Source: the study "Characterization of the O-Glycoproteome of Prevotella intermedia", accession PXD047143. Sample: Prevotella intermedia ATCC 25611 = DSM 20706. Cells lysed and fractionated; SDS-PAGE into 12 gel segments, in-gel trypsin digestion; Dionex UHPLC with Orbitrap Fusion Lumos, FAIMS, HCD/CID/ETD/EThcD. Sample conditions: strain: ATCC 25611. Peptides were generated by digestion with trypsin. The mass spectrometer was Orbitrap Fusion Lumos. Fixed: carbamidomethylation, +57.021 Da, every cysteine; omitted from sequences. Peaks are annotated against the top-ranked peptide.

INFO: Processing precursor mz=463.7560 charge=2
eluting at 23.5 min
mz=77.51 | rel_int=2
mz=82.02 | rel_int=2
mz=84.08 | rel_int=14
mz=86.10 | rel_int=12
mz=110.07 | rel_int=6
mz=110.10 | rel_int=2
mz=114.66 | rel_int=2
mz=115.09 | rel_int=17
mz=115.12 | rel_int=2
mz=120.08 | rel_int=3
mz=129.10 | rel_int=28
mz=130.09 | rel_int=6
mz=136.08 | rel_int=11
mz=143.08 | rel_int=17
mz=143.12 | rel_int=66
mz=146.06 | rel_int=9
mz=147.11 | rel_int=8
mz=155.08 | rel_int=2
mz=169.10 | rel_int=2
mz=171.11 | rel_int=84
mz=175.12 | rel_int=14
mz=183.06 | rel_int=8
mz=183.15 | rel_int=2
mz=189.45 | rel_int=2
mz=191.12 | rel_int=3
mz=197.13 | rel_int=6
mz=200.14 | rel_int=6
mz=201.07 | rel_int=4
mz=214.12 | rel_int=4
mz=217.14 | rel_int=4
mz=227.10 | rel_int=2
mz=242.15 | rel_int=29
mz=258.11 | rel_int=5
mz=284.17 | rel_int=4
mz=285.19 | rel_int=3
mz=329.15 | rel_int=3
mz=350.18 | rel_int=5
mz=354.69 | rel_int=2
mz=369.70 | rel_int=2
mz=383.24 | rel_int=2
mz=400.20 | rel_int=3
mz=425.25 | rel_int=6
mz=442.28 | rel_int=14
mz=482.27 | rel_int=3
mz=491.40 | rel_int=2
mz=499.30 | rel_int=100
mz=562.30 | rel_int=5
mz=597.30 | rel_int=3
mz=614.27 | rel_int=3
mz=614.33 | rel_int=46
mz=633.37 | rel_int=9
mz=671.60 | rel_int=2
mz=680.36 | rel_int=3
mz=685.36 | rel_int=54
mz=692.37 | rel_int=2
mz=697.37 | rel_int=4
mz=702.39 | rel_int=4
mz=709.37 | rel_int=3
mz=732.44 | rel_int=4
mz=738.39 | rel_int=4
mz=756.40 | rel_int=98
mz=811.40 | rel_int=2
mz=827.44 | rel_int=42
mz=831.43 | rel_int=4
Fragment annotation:
y1: 175.12
y4: 442.28
y5: 499.30
y6: 614.33
y7: 685.36
y8: 756.40
y9: 827.44
b2: 171.11
b3: 242.15
y4-NH3: 425.25
y5-NH3: 482.27
y6-NH3: 597.30
y8-H2O: 738.39
y8-H2O^2+: 369.70
a2: 143.12
int. AA-CO: 115.09
int. AA: 143.08
int. GP: 155.08
int. AAA: 214.12
int. AAD: 258.11
int. AAAD: 329.15
L/I immonium: 86.10
Sequence: VAAADGPGIR (0.99)
Modified residues: none
Chemical formula: C39H67N13O13
Error: -0.7 ppm
Cleavages seen: 7 of 9
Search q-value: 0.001
Termini: one end was not made by the enzyme
Order taken from the database: P7-I9